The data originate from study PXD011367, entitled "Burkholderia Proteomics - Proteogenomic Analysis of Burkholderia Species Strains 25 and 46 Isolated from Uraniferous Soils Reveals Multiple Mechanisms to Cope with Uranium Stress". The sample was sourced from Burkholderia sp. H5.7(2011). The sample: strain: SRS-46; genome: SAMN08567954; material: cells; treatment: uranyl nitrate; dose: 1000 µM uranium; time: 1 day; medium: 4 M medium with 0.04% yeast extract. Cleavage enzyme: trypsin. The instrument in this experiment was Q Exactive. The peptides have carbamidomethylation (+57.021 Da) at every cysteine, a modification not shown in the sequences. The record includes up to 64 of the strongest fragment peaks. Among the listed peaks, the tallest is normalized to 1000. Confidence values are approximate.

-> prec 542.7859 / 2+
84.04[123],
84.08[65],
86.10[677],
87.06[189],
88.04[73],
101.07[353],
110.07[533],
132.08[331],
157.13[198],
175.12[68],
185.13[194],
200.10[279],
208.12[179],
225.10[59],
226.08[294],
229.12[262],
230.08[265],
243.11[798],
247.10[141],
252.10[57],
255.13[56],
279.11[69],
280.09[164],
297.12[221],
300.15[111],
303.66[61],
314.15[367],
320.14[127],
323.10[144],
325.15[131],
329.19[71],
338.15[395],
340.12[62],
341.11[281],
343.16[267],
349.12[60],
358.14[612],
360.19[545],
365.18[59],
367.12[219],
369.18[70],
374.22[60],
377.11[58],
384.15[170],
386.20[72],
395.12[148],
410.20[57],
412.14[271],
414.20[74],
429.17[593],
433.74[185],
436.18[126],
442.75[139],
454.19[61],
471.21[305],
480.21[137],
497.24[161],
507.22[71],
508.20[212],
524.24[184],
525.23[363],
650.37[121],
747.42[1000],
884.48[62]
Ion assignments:
y7 747.42
imm. L/I 86.10
imm. H 110.07
b3 338.15
y8^2 442.75
b3-18 320.14
imm. E-18 84.04
y6 650.37
y3 329.19
y1 175.12
y8 884.48
y7^2 374.22
Ranked matches:
1. AEHPALHPGR [high, 99%]
Molecular formula: C47H73N17O13
Monoisotopic mass: 1083.5574 Da
Precursor mass error: -0.1 ppm
Precursor neutral mass: 1083.557 Da
Residues whose order the peaks leave open: A1-E2, A5-H7, P8-G9